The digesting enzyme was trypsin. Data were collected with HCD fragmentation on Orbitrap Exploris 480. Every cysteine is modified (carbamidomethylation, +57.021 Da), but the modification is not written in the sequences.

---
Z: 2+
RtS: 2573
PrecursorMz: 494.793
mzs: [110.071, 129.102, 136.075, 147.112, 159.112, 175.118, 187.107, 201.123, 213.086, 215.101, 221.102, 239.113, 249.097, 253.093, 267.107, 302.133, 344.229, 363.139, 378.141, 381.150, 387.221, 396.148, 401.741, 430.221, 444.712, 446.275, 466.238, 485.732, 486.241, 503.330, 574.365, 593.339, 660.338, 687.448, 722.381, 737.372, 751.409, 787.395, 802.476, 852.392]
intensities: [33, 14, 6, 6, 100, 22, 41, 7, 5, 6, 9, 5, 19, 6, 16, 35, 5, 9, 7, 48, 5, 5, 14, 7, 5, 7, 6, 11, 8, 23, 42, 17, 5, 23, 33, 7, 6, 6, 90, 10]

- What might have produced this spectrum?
  SVDLATVKR
Estimated probability: 0.99

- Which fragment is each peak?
  159.112	a2
175.118	y1
187.107	b2
201.123	internal TV
215.101	internal VD
302.133	b3
344.229	y6^2+
401.741	y7^2+
503.330	y4
574.365	y5
687.448	y6
802.476	y7

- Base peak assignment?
  The m/z 159.112 peak is a2, meaning the first 2 residues (SV), charge 1+, minus CO.